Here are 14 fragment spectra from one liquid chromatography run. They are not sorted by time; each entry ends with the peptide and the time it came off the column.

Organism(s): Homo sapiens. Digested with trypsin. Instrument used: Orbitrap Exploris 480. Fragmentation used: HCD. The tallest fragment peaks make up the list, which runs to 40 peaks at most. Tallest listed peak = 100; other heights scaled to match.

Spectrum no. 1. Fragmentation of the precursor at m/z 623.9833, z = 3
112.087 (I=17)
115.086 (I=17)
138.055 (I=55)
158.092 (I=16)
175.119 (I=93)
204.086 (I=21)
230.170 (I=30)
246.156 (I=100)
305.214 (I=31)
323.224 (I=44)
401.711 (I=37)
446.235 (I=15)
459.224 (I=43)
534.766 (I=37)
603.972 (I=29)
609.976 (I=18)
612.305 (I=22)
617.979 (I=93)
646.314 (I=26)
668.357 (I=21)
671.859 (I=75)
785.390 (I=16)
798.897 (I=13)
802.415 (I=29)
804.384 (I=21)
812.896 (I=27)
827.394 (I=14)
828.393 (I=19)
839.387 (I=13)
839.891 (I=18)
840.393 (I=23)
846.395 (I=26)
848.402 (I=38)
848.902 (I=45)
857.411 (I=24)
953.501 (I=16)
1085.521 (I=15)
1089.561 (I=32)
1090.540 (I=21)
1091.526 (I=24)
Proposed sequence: (tmtpro)-YAEERDRAEAEAR (high)
Fragment ions:
112.09  immonium R-NH3
158.09  y1-NH3
175.12  y1
246.16  y2
305.21  tag ion
401.71  y7 2+
446.24  y4
459.22  y8 2+
534.77  b6 2+
617.98  prec-H2O 3+
646.31  y6
668.36  b3
785.39  y7-NH3
802.42  y7
804.38  b11-NH3 2+
812.90  b11 2+
953.50  b5
Eluted at 22.9 min

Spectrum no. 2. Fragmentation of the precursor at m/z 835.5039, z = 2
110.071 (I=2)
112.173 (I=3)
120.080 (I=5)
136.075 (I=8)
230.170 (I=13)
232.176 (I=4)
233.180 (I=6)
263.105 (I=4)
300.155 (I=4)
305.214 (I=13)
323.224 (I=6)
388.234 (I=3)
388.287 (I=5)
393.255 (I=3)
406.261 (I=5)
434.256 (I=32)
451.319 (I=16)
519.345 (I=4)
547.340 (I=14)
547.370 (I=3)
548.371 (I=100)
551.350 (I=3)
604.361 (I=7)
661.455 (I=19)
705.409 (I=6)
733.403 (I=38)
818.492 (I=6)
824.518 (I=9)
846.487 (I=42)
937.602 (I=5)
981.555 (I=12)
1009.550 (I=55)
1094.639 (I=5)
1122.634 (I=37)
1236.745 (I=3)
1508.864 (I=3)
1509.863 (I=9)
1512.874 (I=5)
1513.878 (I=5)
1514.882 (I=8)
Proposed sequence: (tmtpro)-EIGELYLPK(tmtpro) (high)
Fragment ions:
136.08  immonium Y
300.16  int IGE
305.21  tag ion
406.26  a1
434.26  b1
451.32  y1
519.35  a2
547.34  b2
548.37  y2
604.36  b3
661.46  y3
705.41  a4
733.40  b4
818.49  a5
824.52  y4
846.49  b5
937.60  y5
981.56  a6
1009.55  b6
1094.64  a7
1122.63  b7
1236.75  y8
Eluted at 88.4 min

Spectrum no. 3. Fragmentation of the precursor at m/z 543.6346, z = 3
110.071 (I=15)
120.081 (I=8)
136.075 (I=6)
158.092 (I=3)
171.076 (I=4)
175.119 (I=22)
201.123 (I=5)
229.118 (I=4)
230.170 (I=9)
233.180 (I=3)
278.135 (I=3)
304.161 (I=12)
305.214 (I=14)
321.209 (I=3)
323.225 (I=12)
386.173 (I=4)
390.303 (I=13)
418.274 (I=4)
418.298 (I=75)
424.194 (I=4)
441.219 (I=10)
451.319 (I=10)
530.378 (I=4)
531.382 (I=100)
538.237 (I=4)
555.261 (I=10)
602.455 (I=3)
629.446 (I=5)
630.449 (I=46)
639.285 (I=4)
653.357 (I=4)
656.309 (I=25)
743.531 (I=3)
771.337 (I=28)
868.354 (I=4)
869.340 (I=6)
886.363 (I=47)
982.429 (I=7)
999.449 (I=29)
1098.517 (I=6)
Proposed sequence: (tmtpro)-ILVLDDTNHER (high)
Fragment ions:
110.07  immonium H
158.09  y1-NH3
175.12  y1
201.12  int LD-CO
229.12  int LD
278.14  y4 2+
304.16  y2
305.21  tag ion
386.17  y6 2+
390.30  a1
418.30  b1
424.19  y3-NH3
441.22  y3
531.38  b2
538.24  y4-NH3
555.26  y4
602.46  a3
630.45  b3
639.29  y5-NH3
656.31  y5
743.53  b4
771.34  y6
868.35  y7-H2O
869.34  y7-NH3
886.36  y7
982.43  y8-NH3
999.45  y8
1098.52  y9
Eluted at 62.5 min

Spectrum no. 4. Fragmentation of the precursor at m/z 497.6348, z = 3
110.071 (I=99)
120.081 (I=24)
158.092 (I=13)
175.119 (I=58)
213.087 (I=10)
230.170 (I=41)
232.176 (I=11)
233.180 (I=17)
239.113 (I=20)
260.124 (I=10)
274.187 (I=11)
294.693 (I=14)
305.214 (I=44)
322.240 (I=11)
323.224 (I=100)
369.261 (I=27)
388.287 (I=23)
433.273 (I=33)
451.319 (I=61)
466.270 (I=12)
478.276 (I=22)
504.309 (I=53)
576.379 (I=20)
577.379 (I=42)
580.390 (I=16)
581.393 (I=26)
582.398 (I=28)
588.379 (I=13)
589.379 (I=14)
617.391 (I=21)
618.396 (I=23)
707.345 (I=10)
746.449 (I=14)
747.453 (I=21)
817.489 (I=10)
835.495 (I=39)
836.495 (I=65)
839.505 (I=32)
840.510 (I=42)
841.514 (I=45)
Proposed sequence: (tmtpro)-QAIQASHK(tmtpro) (high)
Fragment ions:
110.07  immonium H
294.69  y2 2+
305.21  tag ion
433.27  b1
451.32  y1
504.31  b2
588.38  y2
617.39  b3
746.45  y4
Eluted at 28.5 min

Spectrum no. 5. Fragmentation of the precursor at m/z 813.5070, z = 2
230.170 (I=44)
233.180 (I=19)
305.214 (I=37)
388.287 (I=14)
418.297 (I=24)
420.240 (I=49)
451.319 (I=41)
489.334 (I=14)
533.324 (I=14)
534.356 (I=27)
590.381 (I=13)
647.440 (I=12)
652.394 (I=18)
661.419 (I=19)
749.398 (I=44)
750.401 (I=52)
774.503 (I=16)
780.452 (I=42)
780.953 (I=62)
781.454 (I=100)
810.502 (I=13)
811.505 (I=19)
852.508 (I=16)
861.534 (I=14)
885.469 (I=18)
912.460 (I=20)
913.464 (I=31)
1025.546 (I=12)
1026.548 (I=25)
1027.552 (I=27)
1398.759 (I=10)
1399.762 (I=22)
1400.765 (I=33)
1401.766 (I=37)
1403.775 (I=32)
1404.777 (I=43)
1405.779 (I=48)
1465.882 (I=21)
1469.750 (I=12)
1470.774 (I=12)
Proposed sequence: (tmtpro)-LATALSLSNK(tmtpro) (high)
Fragment ions:
305.21  tag ion
418.30  b1
451.32  y1
489.33  b2
590.38  b3
652.39  y3
661.42  b4
774.50  b5
852.51  y5
861.53  b6
Eluted at 83.3 min

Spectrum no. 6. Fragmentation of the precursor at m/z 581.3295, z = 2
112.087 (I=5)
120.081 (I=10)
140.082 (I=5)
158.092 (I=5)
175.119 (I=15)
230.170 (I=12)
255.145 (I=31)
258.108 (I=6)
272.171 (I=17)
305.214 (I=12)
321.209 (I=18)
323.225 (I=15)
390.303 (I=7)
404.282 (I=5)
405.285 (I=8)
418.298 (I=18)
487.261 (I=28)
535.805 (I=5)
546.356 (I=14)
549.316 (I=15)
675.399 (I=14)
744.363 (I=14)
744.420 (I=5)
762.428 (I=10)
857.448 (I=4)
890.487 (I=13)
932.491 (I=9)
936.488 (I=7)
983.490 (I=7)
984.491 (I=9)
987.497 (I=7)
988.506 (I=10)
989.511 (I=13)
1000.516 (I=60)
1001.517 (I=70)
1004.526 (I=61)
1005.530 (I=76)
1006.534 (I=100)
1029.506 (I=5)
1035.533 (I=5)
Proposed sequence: (tmtpro)-IQESQPR (high)
Fragment ions:
112.09  immonium R-NH3
158.09  y1-NH3
175.12  y1
255.15  y2-NH3
272.17  y2
305.21  tag ion
390.30  a1
418.30  b1
487.26  y4
546.36  b2
675.40  b3
744.36  y6
744.42  b4-H2O
762.43  b4
890.49  b5
Eluted at 28.0 min

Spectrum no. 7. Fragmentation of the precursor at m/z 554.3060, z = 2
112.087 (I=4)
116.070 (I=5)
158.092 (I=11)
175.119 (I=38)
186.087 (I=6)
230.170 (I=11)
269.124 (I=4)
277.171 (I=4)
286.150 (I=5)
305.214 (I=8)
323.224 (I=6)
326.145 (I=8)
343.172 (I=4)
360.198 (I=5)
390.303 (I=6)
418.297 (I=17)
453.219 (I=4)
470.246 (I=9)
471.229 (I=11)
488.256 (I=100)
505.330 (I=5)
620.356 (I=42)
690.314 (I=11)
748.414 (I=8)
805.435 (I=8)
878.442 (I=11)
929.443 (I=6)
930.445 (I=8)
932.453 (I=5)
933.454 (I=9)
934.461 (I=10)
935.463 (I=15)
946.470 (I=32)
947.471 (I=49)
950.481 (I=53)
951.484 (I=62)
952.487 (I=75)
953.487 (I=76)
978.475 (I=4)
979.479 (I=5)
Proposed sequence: (tmtpro)-ISDQGQR (high)
Fragment ions:
112.09  immonium R-NH3
158.09  y1-NH3
175.12  y1
286.15  y2-NH3
305.21  tag ion
343.17  y3-NH3
360.20  y3
390.30  a1
418.30  b1
470.25  y4-H2O
471.23  y4-NH3
488.26  y4
505.33  b2
620.36  b3
690.31  y6
748.41  b4
805.44  b5
Eluted at 24.4 min

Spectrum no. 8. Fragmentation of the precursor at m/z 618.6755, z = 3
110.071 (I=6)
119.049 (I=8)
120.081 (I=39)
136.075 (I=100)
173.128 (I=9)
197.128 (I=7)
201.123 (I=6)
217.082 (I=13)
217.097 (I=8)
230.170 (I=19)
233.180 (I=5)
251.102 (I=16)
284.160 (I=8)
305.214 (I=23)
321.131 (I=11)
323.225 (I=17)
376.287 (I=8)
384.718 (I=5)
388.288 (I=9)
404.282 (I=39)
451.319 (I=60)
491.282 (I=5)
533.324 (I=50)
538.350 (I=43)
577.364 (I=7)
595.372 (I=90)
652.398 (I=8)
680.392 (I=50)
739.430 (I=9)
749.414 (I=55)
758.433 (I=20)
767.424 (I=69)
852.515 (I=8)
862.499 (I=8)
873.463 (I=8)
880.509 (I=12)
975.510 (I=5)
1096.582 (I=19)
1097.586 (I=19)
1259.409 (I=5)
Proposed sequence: (tmtpro)-VEFSLTDYGSK(tmtpro) (high)
Fragment ions:
120.08  immonium F
136.08  immonium Y
173.13  int SL-CO
201.12  int SL
217.08  int TD
305.21  tag ion
376.29  a1
404.28  b1
451.32  y1
533.32  b2
538.35  y2
577.36  y3-H2O
595.37  y3
652.40  a3
680.39  b3
739.43  a4
749.41  b4-H2O
758.43  y4
767.42  b4
852.52  a5
862.50  b5-H2O
873.46  y5
880.51  b5
1096.58  b7
1097.59  b7 isotope
Eluted at 86.0 min

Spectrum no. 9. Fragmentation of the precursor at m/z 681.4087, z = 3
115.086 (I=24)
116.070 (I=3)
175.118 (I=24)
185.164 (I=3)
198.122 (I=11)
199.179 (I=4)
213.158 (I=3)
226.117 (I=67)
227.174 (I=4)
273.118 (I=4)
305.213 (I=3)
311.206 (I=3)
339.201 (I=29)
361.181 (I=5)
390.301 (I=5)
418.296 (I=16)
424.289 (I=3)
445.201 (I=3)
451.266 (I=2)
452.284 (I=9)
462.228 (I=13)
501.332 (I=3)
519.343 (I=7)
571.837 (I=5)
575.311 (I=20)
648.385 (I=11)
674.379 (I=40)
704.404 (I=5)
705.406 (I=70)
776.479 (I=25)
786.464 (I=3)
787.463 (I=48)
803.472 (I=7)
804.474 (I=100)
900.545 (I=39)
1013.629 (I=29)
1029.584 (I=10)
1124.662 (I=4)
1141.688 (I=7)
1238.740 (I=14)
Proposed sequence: (tmtpro)-ITEGVPQLLIVLTADR (high)
Fragment ions:
175.12  y1
185.16  int IV-CO
198.12  int PQ-CO
199.18  int LL-CO
213.16  int IV
226.12  int PQ
227.17  int LL
273.12  y2-NH3
305.21  tag ion
339.20  int PQL
361.18  y3
390.30  a1
418.30  b1
445.20  y4-NH3
452.28  int PQLL
462.23  y4
501.33  b2-H2O
519.34  b2
575.31  y5
648.39  b3
674.38  y6
705.41  b4
776.48  a5
786.46  b5-H2O
787.46  y7
804.47  b5
900.55  y8
1013.63  y9
1029.58  b7
1124.66  b8-H2O
1141.69  y10
1238.74  y11
Eluted at 105.2 min

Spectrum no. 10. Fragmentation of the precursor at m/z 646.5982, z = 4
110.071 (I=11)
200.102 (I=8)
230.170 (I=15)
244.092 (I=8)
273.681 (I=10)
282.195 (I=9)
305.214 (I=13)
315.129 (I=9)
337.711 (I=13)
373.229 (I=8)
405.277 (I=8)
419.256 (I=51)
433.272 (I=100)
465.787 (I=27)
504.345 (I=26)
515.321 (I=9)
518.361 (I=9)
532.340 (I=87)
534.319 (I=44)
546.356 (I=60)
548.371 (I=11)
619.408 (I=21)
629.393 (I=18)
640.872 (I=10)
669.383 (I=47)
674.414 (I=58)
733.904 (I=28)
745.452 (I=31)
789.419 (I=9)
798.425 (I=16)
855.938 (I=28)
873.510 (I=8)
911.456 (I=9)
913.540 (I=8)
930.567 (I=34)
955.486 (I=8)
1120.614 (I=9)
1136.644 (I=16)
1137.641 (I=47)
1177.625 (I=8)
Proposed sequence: (tmtpro)-QLQAQDEEGGGHVPERPK(tmtpro) (high)
Fragment ions:
110.07  immonium H
200.10  int QA
244.09  int QD
305.21  tag ion
315.13  int AQD
405.28  a1
433.27  b1
465.79  y5 2+
515.32  y6 2+
518.36  a2
546.36  b2
548.37  y2
640.87  y9 2+
669.38  y10 2+
674.41  b3
733.90  y11 2+
745.45  b4
789.42  y12-H2O 2+
798.43  y12 2+
855.94  y13 2+
873.51  b5
911.46  y14-NH3 2+
913.54  y5-NH3
930.57  y5
955.49  y15 2+
Eluted at 37.0 min

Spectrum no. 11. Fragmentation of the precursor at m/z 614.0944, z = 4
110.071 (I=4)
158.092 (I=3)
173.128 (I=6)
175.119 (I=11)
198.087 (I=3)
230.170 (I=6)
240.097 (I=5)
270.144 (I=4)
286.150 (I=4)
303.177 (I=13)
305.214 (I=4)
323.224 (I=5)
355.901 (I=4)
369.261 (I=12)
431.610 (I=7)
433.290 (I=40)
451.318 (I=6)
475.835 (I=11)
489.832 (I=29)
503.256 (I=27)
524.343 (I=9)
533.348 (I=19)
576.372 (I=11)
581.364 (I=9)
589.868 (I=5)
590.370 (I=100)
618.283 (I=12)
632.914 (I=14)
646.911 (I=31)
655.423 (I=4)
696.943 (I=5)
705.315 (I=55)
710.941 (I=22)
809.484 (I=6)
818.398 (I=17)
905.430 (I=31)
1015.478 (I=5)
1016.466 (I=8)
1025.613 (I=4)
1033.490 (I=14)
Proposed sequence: (tmtpro)-K(tmtpro)QISNLQQSISDAEQR (high)
Fragment ions:
158.09  y1-NH3
175.12  y1
286.15  y2-NH3
303.18  y2
305.21  tag ion
369.26  b1 2+
433.29  b2 2+
489.83  b3 2+
503.26  y4
524.34  b4-H2O 2+
533.35  b4 2+
581.36  b5-H2O 2+
590.37  b5 2+
618.28  y5
646.91  b6 2+
705.32  y6
710.94  b7 2+
809.48  b9-H2O 2+
818.40  y7
905.43  y8
1015.48  y9-H2O
1016.47  y9-NH3
1033.49  y9
Eluted at 62.9 min

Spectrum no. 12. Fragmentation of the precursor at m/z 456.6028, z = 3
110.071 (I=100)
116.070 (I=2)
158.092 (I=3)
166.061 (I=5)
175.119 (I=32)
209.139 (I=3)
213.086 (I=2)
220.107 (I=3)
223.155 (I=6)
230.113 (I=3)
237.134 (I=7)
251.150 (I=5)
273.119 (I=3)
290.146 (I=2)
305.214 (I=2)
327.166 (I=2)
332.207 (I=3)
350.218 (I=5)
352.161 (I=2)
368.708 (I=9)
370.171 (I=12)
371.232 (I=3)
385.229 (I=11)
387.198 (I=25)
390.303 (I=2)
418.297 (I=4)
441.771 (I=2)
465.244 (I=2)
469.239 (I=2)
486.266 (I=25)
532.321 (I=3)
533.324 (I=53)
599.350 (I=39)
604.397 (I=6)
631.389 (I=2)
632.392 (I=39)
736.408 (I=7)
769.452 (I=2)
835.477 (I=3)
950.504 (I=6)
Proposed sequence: (tmtpro)-IDVHLVPDR (high)
Fragment ions:
110.07  immonium H
158.09  y1-NH3
175.12  y1
209.14  int VH-CO
213.09  int PD
223.16  int HL-CO
237.13  int VH
251.15  int HL
273.12  y2-NH3
290.15  y2
305.21  tag ion
350.22  int VHL
352.16  int DVH
368.71  y6 2+
370.17  y3-NH3
385.23  b4 2+
387.20  y3
390.30  a1
418.30  b1
441.77  b5 2+
465.24  int DVHL
469.24  y4-NH3
486.27  y4
533.32  b2
599.35  y5
604.40  a3
632.39  b3
736.41  y6
769.45  b4
835.48  y7
950.50  y8
Eluted at 63.8 min

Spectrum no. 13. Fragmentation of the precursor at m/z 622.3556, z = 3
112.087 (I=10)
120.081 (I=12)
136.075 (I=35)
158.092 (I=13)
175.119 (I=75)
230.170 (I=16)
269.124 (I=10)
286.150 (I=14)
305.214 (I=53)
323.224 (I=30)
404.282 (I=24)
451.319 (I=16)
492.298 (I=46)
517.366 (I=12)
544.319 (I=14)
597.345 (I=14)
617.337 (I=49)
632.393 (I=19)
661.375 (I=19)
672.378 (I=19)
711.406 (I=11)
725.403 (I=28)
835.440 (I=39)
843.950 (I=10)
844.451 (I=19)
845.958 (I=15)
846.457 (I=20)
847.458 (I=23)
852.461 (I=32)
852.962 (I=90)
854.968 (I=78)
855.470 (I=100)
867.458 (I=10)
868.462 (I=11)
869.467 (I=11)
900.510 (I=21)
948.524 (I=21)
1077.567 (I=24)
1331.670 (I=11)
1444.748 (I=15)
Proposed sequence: (tmtpro)-VIDRELYQQLQR (high)
Fragment ions:
112.09  immonium R-NH3
136.08  immonium Y
158.09  y1-NH3
175.12  y1
286.15  y2-NH3
305.21  tag ion
404.28  b1
517.37  b2
544.32  y4
597.35  b7 2+
617.34  y9 2+
632.39  b3
661.38  b8 2+
672.38  y5
725.40  b9 2+
835.44  y6
900.51  b5-NH3
948.52  y7
1077.57  y8
1331.67  y10-NH3
1444.75  y11-NH3
Eluted at 69.4 min

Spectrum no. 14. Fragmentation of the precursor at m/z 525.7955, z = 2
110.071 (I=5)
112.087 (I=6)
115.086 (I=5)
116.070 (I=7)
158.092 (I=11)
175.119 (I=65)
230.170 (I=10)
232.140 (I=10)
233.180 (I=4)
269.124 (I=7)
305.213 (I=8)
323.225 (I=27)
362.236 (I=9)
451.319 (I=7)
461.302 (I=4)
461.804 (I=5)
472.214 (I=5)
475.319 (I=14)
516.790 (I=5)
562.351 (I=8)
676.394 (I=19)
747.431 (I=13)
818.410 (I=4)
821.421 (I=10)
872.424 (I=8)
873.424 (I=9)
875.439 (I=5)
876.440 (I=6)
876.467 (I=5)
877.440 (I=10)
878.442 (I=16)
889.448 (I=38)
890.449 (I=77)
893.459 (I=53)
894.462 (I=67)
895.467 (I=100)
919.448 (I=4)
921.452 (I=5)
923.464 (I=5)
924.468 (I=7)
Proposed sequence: (tmtpro)-GLSNAER (high)
Fragment ions:
112.09  immonium R-NH3
158.09  y1-NH3
175.12  y1
305.21  tag ion
362.24  b1
472.21  y4-NH3
475.32  b2
516.79  prec-H2O 2+
562.35  b3
676.39  b4
747.43  b5
876.47  b6
Eluted at 26.1 min